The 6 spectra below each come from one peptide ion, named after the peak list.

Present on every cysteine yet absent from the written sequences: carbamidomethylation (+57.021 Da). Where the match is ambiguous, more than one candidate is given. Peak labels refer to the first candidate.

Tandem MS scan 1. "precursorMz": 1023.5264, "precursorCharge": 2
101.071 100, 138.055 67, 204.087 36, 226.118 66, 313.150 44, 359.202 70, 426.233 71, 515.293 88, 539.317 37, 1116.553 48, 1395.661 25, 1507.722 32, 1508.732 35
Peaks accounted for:
| m/z | ion |
|---|---|
| 359.20 | y(3) |
| 515.29 | y(5) |
| 1116.55 | y(11) |
| 1507.72 | y(14) |
| 313.15 | b(3) |
| 426.23 | b(4) |
| 539.32 | b(5) |
| 226.12 | int(PQ) |
| 101.07 | imm(Q) |
| 1508.73 | y(14) M+1 |
Proposed sequence: SPQLLIYDASSLQDGVPSR (fairly high)
Calculated monoisotopic mass: 2045.0429 Da
Intensity explained: 82%

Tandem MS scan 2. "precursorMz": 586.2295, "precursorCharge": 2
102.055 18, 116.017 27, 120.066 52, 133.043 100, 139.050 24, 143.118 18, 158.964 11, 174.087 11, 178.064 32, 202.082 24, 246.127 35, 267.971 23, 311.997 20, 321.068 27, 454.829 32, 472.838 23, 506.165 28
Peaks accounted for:
| m/z | ion |
|---|---|
| 120.07 | y(1) |
| 202.08 | b(2) |
| 506.17 | b(5) |
| 102.06 | y(1)-H2O |
| 174.09 | a(2) |
| 133.04 | imm(C(cam)) |
Proposed sequence: NSSCGLCCIT (fairly high)
Calculated monoisotopic mass: 1170.4468 Da
Intensity explained: 46%

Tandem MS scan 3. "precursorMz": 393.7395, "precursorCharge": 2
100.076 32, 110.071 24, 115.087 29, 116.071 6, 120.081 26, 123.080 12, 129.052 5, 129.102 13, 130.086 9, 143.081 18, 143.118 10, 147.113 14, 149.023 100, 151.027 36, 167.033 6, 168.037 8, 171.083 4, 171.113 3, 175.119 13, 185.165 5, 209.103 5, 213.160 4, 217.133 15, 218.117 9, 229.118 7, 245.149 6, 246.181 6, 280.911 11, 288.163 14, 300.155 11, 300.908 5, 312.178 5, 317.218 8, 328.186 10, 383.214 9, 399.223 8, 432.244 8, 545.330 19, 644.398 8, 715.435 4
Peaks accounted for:
| m/z | ion |
|---|---|
| 147.11 | y(1) |
| 246.18 | y(2) |
| 317.22 | y(3) |
| 432.24 | y(4) |
| 545.33 | y(5) |
| 644.40 | y(6) |
| 715.44 | y(7) |
| 143.08 | b(2) |
| 129.10 | y(1)-H2O |
| 130.09 | y(1)-NH3 |
| 115.09 | a(2) |
| 300.16 | int(LDA) |
| 328.19 | int(VLD) |
| 399.22 | int(AVLD) |
Proposed sequence: AAVLDAVK (high)
Calculated monoisotopic mass: 785.4647 Da
Intensity explained: 30%

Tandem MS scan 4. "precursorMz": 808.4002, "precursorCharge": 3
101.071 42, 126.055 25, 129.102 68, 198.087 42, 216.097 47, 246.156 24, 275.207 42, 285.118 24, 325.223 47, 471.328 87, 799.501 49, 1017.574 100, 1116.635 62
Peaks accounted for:
| m/z | ion |
|---|---|
| 275.21 | y(2) |
| 471.33 | y(4) |
| 799.50 | y(7) |
| 1017.57 | y(9) |
| 1116.64 | y(10) |
| 216.10 | b(2) |
| 129.10 | y(1)-H2O |
| 198.09 | b(2)-H2O |
| 285.12 | b(3)-H2O |
| 101.07 | a(1) |
| 325.22 | int(PVK) |
Proposed sequence: QSSVSCDQSSQIVSMTLNPVKK (fairly high)
Calculated monoisotopic mass: 2422.1832 Da
Intensity explained: 93%

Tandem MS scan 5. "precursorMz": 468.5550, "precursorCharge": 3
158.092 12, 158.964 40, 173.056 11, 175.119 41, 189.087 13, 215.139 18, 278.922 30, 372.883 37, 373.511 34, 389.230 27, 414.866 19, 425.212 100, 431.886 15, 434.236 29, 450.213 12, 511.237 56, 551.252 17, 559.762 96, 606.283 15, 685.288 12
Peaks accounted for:
| m/z | ion |
|---|---|
| 175.12 | y(1) |
| 434.24 | y(4) |
| 606.28 | y(6) |
| 425.21 | y(8)^2 |
| 511.24 | y(10)^2 |
| 559.76 | y(11)^2 |
| 373.51 | y(11)^3 |
| 173.06 | b(2) |
| 158.09 | y(1)-NH3 |
| 551.25 | y(11)-NH3^2 |
Proposed sequence: GDLPGDSRGDSATR (high)
Calculated monoisotopic mass: 1402.6437 Da
Intensity explained: 65%

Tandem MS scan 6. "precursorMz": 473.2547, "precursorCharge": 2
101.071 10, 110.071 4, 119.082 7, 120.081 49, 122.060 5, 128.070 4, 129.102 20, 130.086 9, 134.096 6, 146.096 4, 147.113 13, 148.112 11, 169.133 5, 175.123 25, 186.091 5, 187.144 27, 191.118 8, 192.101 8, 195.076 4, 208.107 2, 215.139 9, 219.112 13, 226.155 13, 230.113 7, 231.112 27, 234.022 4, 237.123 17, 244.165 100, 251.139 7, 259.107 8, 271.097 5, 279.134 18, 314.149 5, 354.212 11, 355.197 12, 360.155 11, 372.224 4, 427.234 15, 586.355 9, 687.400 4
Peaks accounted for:
| m/z | ion |
|---|---|
| 147.11 | y(1) |
| 244.17 | y(2) |
| 372.22 | y(3) |
| 586.36 | y(5) |
| 687.40 | y(6) |
| 259.11 | b(2) |
| 360.16 | b(3) |
| 129.10 | y(1)-H2O |
| 130.09 | y(1)-NH3 |
| 226.16 | y(2)-H2O |
| 354.21 | y(3)-H2O |
| 355.20 | y(3)-NH3 |
| 231.11 | a(2) |
| 187.14 | int(TL-CO) |
| 215.14 | int(TL) |
| 230.11 | int(TQ) |
| 101.07 | imm(Q) |
| 120.08 | imm(F) |
Proposed sequence: (-17.03)-QFTLTQPK (high)
Calculated monoisotopic mass: 944.4967 Da
Intensity explained: 65%

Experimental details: Organism: Rattus norvegicus. Proteins were subjected to digestion with trypsin.